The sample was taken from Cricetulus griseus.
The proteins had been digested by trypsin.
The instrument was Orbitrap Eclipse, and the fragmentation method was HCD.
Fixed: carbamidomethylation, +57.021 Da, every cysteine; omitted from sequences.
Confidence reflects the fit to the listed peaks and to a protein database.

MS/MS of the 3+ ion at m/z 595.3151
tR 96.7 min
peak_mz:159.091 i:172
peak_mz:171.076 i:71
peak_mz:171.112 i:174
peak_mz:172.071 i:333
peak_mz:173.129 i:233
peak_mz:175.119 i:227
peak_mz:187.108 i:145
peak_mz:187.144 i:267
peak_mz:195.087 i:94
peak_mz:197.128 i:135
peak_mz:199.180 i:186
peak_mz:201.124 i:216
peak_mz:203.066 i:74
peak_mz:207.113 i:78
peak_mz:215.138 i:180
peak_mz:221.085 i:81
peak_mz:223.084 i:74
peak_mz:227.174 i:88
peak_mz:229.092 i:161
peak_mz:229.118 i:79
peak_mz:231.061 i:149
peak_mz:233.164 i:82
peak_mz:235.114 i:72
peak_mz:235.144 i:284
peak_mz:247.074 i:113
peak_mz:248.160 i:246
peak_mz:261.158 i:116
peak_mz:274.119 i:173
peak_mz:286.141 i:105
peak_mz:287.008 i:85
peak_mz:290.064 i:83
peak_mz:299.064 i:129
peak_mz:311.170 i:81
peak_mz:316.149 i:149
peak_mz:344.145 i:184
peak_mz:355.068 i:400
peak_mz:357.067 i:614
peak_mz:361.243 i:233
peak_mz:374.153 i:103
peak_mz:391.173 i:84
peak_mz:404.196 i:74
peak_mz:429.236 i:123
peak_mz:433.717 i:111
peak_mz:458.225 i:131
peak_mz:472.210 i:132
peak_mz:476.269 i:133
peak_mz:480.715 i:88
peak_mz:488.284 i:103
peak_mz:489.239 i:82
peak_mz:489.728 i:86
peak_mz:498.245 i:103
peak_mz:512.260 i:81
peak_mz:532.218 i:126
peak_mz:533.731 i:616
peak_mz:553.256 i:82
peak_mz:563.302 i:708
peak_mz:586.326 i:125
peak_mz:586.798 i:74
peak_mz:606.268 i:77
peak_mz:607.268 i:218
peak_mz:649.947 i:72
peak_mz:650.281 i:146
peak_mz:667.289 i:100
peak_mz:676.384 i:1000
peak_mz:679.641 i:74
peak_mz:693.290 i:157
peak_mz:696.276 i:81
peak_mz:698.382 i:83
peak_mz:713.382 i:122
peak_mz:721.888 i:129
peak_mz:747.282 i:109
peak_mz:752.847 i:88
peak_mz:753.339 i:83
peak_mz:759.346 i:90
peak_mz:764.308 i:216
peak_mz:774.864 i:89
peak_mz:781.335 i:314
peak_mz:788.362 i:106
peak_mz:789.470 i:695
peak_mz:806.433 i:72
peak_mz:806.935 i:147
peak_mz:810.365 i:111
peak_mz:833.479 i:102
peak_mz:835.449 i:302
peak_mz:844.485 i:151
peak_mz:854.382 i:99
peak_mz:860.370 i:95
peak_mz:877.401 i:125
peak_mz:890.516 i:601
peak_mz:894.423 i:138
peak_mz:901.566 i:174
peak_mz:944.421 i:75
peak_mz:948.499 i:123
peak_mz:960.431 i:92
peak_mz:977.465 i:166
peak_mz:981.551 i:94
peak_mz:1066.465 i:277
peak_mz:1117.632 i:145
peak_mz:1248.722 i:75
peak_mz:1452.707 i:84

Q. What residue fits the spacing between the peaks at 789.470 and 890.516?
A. The spacing comes out at 101.046. That corresponds to threonine (T), residue mass 101.048.

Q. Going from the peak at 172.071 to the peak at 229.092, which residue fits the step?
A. Observed difference: 57.021. Matching residue: glycine (G). Residue mass: 57.021.

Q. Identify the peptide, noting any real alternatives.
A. NGGLGHMNITLLSDLTK - 99%

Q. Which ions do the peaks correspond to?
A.
ion	m/z
b2	172.071
b3	229.092
y2	248.160
int. LSD	316.149
y3	361.243
b8++	391.173
int. LLSD	429.236
y4	476.269
b10-H2O++	489.239
b10-NH3++	489.728
b10++	498.245
y5	563.302
b7	667.289
y6	676.384
y13-NH3++	713.382
y13++	721.888
a8	753.339
b8-NH3	764.308
b8	781.335
y7	789.470
y15++	806.935
y16++	835.449
b9-NH3	877.401
y8	890.516
b9	894.423
b10-H2O	977.465
y10	1117.632

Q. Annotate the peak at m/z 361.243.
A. That's y3 at m/z 361.243, in other words the last 3 residues (LTK), charge 1+.

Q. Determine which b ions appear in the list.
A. b2, b3, b7, b8, b9 and b10.